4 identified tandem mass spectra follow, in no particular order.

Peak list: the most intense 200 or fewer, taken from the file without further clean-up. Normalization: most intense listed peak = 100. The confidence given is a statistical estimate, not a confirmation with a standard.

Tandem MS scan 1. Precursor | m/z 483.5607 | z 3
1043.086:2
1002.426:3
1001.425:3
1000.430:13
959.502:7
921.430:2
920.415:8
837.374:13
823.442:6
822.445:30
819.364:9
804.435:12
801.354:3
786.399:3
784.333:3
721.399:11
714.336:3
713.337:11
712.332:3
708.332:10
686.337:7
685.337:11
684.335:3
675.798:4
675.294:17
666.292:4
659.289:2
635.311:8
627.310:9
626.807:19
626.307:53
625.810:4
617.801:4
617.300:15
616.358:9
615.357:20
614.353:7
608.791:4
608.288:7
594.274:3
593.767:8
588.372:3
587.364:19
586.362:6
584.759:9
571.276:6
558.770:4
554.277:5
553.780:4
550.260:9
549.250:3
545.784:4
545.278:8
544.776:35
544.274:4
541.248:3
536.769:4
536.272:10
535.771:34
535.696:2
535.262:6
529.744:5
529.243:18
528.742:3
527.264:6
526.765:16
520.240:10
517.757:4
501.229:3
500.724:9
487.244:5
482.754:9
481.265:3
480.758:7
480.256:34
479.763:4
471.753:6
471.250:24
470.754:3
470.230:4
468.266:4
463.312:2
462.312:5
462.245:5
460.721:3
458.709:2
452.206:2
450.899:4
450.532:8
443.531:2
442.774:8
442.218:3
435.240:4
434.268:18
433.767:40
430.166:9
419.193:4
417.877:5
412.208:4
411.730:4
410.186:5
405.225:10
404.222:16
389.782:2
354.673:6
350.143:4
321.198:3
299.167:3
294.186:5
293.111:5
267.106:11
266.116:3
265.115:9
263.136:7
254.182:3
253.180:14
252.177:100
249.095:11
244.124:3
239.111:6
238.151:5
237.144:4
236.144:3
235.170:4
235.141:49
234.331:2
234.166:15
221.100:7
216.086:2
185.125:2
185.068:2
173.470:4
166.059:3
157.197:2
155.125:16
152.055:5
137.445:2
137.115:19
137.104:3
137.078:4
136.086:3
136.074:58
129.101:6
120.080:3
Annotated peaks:
120.080,immonium F
136.074,immonium Y
137.078,immonium Y isotope
137.115,y1-H2O
155.125,y1
221.100,int. HT-H2O
234.166,y2-H2O
235.141,a2
235.170,y2-H2O isotope
236.144,a2 isotope
239.111,int. HT
249.095,int. EH-H2O
252.177,y2
253.180,y2 isotope
254.182,y2 2nd isotope
263.136,b2
265.115,b4++
267.106,int. EH
293.111,int. YE
321.198,y3-H3PO4
350.143,b6-H2O++
410.186,y6++
411.730,y7-H3PO4++
419.193,y3
430.166,int. YEH
442.218,b7++
450.532,y10+++
450.899,precursor-H3PO4+++
452.206,y7-NH3++
460.721,y7++
468.266,y4-H3PO4
480.256,y8-H3PO4++
480.758,y8-H3PO4++ isotope
481.265,y8-H3PO4++ 2nd isotope
520.240,y8-H2O++
529.243,b4
544.776,y9-H3PO4++
545.278,y9-H3PO4++ isotope
545.784,y9-H3PO4++ 2nd isotope
550.260,b9-H3PO4++
584.759,y9-H2O++
593.767,y9++
594.274,y9++ isotope
626.307,y10-H3PO4++
626.807,y10-H3PO4++ isotope
627.310,y10-H3PO4++ 2nd isotope
666.292,y10-H2O++
675.294,y10++
675.798,y10++ isotope
721.399,y6-H3PO4
801.354,y6-H2O
819.364,y6
822.445,y7-H3PO4
823.442,y7-H3PO4 isotope
920.415,y7
921.430,y7 isotope
959.502,y8-H3PO4
Proposed peptide: VYEHTSR[Label:13C(6)15N(4)]FS[Phospho]PK[Label:13C(6)15N(2)]
Assignment confidence: 0.98
Modifications: a heavy SILAC label on R7, phosphorylation on S9 and a heavy SILAC label on K11
Molecular formula: C49[13C]12H92N11[15N]6O21P
Intensity explained: 56%
Neutral mass: 1447.660 Da
Order not fixed by the main ion series: E3-H4, S6-R7

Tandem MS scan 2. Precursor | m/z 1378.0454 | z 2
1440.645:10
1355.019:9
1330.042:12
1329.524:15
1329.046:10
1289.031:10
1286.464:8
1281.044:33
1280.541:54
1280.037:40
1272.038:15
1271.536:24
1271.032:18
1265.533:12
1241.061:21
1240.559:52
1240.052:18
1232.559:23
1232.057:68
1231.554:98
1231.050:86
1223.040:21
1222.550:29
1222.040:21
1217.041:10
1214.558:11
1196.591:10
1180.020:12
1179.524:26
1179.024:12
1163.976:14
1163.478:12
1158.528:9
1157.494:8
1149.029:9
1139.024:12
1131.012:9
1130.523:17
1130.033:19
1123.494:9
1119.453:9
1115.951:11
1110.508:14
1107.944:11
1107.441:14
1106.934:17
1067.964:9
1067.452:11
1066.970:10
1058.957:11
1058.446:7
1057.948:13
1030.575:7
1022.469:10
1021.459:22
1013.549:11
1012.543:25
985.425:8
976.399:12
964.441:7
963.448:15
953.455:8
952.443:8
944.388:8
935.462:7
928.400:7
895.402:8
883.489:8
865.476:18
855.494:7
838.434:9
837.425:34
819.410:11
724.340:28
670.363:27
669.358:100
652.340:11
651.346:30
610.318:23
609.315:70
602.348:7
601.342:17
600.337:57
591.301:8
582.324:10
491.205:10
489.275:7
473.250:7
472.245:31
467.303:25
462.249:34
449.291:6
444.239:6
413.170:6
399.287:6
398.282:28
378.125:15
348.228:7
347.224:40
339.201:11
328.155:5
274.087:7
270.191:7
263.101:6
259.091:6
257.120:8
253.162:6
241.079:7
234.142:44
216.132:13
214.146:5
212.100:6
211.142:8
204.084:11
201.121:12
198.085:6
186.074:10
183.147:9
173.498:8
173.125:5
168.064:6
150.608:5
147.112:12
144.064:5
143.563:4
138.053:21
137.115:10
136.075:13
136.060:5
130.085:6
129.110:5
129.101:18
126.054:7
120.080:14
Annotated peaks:
120.080,immonium F
129.101,y1-H2O
129.110,immonium R
130.085,y1-NH3
147.112,y1
173.125,int. IS-CO
201.121,int. IS
216.132,y2-H2O
234.142,y2
263.101,int. DF
270.191,int. LR
347.224,y3
348.228,y3 isotope
378.125,int. DFD
398.282,int. LRK
399.287,int. LRK isotope
444.239,y4-H2O
462.249,y4
472.245,b4
473.250,b4 isotope
491.205,int. DLDF
582.324,b5-H2O
591.301,y5-H2O
600.337,b5
601.342,b5 isotope
602.348,b5 2nd isotope
609.315,y5
610.318,y5 isotope
669.358,b6-H3PO4
670.363,b6-H3PO4 isotope
724.340,y6
819.410,y7-H2O
837.425,y7
838.434,y7 isotope
865.476,b8-H3PO4
935.462,a8
952.443,y8
953.455,y8 isotope
963.448,b8
964.441,b8 isotope
1012.543,b9-H3PO4
1013.549,b9-H3PO4 isotope
1021.459,y9-H3PO4
1022.469,y9-H3PO4 isotope
1110.508,b9
1119.453,y9
1265.533,y11-H3PO4
1329.046,precursor-H3PO4++
Proposed peptide: SDLRKS[Phospho]PVFS[Phospho]DEDS[Phospho]DLDFDISK
Assignment confidence: 0.98
Modifications: phosphorylation on S6, phosphorylation on S10 and phosphorylation on S14
Molecular formula: C108H170N27O51P3
Intensity explained: 40%
Neutral mass: 2754.076 Da
Order not fixed by the main ion series: S1-R4, S6-V8, S10-D13

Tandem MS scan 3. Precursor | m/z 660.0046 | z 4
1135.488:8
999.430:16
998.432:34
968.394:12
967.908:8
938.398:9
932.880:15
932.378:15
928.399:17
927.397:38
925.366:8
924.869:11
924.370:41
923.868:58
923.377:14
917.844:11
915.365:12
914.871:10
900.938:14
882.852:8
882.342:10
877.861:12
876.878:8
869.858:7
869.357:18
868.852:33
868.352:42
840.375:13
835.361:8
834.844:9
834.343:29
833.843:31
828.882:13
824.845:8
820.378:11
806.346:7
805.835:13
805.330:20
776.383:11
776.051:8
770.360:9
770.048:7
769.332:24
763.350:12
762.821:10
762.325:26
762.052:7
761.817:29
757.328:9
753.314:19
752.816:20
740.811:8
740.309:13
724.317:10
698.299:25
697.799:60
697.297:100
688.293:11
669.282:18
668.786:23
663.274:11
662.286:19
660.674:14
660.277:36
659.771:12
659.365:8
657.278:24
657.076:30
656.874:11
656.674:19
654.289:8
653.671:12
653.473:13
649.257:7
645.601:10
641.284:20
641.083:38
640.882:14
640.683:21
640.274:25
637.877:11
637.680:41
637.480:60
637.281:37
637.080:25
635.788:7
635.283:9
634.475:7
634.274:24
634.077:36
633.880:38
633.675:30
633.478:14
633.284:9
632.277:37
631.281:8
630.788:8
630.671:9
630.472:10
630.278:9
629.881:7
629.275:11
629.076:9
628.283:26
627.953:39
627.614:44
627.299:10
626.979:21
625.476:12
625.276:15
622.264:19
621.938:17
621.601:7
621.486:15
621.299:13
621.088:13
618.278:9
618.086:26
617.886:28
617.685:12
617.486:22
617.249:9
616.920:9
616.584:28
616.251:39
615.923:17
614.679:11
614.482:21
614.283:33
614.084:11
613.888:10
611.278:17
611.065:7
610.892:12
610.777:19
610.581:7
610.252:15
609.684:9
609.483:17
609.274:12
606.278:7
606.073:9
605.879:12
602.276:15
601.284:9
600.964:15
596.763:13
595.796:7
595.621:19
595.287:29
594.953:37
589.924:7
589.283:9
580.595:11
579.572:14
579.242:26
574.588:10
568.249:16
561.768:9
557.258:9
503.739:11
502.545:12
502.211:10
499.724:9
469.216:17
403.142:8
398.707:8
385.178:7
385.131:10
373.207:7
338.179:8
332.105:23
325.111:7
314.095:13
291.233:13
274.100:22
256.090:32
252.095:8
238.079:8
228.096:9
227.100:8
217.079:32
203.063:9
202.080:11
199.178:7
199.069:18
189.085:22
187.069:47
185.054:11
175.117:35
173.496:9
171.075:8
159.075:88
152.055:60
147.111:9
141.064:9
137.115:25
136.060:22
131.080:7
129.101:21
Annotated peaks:
159.075,a2
175.117,y1
187.069,b2
202.080,int. GGS
256.090,b3-H2O
274.100,b3
314.095,int. SED-H2O
332.105,int. SED
338.179,y2
385.131,b4-H2O
385.178,y5++
403.142,b4
469.216,y3
499.724,y8++
568.249,y9++
596.763,y10++
632.277,y4
633.284,y4 isotope
640.274,y11++
668.786,y12++
669.282,y12++ isotope
688.293,y13-H2O++
697.297,y13++
697.799,y13++ isotope
698.299,y13++ 2nd isotope
752.816,y14-H2O++
753.314,y14-H2O++ isotope
761.817,y14++
762.325,y14++ isotope
762.821,y14++ 2nd isotope
769.332,y5
805.330,y15++
805.835,y15++ isotope
806.346,y15++ 2nd isotope
824.845,y16-H2O++
833.843,y16++
834.343,y16++ isotope
834.844,y16++ 2nd isotope
840.375,y6
868.352,y17-H3PO4++
868.852,y17-H3PO4++ isotope
869.357,y17-H3PO4++ 2nd isotope
869.858,y17-H3PO4++ 3rd isotope
927.397,y7
928.399,y7 isotope
932.378,y18-H3PO4++
932.880,y18-H3PO4++ isotope
967.908,y19-H3PO4++
968.394,y19-H3PO4++ isotope
998.432,y8
999.430,y8 isotope
1135.488,y9
Proposed peptide: DASEDSAQS[Phospho]GSEGGSGHASAHYMYR
Assignment confidence: 0.85
Lower-ranked matches: DASEDS[Phospho]AQSGSEGGSGHASAHYMYR [0.10]
Modifications: phosphorylation on S9
Molecular formula: C102H150N33O46PS
Intensity explained: 33%
Neutral mass: 2635.989 Da
Order not fixed by the main ion series: D1-A2, D5-S9

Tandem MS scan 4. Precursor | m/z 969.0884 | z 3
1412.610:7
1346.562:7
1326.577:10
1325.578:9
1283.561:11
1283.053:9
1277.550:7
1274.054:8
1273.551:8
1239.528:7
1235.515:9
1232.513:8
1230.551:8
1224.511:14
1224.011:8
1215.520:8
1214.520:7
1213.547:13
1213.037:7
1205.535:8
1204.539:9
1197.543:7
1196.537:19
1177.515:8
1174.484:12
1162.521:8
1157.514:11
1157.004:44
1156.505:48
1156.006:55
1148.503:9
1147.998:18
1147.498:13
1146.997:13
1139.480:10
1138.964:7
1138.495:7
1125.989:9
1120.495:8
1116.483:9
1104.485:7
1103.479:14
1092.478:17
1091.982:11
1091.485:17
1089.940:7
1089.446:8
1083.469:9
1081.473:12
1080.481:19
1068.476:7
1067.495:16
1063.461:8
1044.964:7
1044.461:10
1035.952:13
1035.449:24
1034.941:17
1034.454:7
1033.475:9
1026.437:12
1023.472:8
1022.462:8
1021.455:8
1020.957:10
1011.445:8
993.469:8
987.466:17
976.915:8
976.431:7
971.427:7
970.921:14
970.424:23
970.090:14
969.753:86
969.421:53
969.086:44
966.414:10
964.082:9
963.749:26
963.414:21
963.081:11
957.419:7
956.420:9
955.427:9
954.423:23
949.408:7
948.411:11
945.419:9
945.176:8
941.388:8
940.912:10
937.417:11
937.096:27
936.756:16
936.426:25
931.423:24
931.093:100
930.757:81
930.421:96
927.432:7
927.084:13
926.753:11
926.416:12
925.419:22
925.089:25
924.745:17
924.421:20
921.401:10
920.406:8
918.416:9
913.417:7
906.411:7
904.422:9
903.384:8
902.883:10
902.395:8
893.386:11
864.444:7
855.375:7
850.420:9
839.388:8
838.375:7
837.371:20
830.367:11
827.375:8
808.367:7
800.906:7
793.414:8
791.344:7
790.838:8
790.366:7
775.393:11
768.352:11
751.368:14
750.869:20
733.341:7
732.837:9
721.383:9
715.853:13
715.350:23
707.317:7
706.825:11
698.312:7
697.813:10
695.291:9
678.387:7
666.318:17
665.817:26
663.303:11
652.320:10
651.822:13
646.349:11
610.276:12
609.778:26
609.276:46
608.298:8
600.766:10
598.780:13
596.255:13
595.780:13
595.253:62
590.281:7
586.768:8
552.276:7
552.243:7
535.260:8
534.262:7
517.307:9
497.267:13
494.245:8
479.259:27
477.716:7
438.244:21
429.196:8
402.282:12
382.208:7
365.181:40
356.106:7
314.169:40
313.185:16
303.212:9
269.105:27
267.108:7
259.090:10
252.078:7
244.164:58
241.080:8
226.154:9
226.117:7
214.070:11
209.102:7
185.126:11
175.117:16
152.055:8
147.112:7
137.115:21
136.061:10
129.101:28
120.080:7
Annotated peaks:
120.080,immonium F
129.101,y1-H2O
147.112,y1
226.154,y2-H2O
241.080,y4-NH3++
244.164,y2
313.185,y3-H3PO4
429.196,int. EADL
438.244,b4
477.716,b9++
497.267,y5-H3PO4
534.262,b10++
535.260,b5-NH3
552.243,y9++
552.276,b5
590.281,b11-NH3++
595.253,y5
596.255,y5 isotope
598.780,b11++
663.303,b12++
697.813,b13-H2O++
698.312,b13-H2O++ isotope
706.825,b13++
707.317,b13++ isotope
768.352,b7
790.838,y13++
791.344,y13++ isotope
837.371,y7
838.375,y7 isotope
839.388,b8
855.375,y14++
893.386,b16-NH3++
926.416,a9
927.432,y16-H3PO4++
936.426,precursor-H3PO4+++
936.756,precursor-H3PO4+++ isotope
937.096,precursor-H3PO4+++ 2nd isotope
937.417,b9-NH3
948.411,y8-H2O
949.408,y8-H2O isotope
954.423,b9
955.427,b9 isotope
956.420,b9 2nd isotope
957.419,b9 3rd isotope
963.081,precursor-H2O+++
963.414,precursor-H2O+++ isotope
963.749,precursor-H2O+++ 2nd isotope
964.082,precursor-H2O+++ 3rd isotope
966.414,y8
969.086,precursor+++
969.421,precursor+++ isotope
969.753,precursor+++ 2nd isotope
970.090,precursor+++ 3rd isotope
976.431,y16++
1026.437,b18-NH3++
1034.941,b18++
1035.449,b18++ isotope
1035.952,b18++ 2nd isotope
1067.495,b10
1091.485,b19++
1091.982,b19++ isotope
1092.478,b19++ 2nd isotope
1103.479,y9
1104.485,y9 isotope
1146.997,b20-H2O++
1147.498,b20-H2O++ isotope
1147.998,b20-H2O++ 2nd isotope
1148.503,b20-H2O++ 3rd isotope
1156.006,b20++
1156.505,b20++ isotope
1157.004,b20++ 2nd isotope
1157.514,b20++ 3rd isotope
1177.515,y20++
1196.537,b11
1197.543,b11 isotope
1204.539,b21++
1214.520,y10-H2O
1215.520,y10-NH3
1232.513,y10
1239.528,b22-NH3++
1325.578,b12
1326.577,b12 isotope
1346.562,y11
1412.610,b13
Proposed peptide: KTAHNSEADLEESFNEHELEPSS[Phospho]PK
Assignment confidence: 0.98
Modifications: phosphorylation on S23
Molecular formula: C119H182N33O50P
Intensity explained: 46%
Neutral mass: 2904.243 Da
Order not fixed by the main ion series: K1-H4, S6-E7, S22-S23

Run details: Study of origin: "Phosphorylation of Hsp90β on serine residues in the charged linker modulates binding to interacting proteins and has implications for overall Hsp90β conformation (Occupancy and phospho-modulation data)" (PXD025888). The sample was taken from Homo sapiens. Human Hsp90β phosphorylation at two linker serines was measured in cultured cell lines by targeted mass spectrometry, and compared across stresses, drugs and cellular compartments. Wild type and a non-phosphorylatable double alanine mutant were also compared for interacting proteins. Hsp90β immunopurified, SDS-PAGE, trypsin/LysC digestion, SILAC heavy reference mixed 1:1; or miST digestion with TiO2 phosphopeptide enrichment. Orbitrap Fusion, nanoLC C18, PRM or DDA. For these measurements the instrument was Orbitrap Fusion.